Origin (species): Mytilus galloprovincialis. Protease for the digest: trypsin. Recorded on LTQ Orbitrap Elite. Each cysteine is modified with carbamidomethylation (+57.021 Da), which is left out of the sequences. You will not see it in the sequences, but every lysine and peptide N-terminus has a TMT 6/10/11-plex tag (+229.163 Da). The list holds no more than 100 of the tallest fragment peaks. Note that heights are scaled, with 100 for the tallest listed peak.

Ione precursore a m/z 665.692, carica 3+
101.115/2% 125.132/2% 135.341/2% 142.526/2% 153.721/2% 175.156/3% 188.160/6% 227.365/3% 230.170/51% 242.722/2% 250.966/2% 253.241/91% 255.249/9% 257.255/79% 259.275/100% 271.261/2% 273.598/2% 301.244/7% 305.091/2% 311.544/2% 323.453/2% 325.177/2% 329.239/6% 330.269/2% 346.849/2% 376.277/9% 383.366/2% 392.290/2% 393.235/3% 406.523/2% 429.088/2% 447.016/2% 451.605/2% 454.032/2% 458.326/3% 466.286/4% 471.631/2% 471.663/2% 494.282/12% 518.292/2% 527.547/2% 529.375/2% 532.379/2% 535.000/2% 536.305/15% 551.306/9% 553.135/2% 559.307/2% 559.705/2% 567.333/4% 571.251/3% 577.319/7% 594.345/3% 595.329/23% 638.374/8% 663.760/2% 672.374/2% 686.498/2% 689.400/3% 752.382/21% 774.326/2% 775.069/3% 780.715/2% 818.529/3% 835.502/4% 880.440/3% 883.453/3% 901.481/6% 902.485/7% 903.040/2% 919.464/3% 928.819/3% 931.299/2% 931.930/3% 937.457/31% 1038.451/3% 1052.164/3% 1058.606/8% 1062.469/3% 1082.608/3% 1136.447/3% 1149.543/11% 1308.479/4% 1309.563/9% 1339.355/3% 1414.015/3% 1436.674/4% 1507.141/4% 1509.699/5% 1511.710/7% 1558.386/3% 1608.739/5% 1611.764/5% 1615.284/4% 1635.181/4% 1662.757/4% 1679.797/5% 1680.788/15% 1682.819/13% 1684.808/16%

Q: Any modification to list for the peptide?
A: No, nothing to report.

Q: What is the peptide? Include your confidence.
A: {"VKCPDGQSECK": 0.99}

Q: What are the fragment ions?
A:
m/z 230.170: whole tag
m/z 301.244: a1
m/z 329.239: b1
m/z 376.277: y1
m/z 536.305: y2
m/z 686.498: b2
m/z 752.382: y4
m/z 818.529: a3
m/z 880.440: y5
m/z 937.457: y6
m/z 1058.606: b5
m/z 1149.543: y8
m/z 1309.563: y9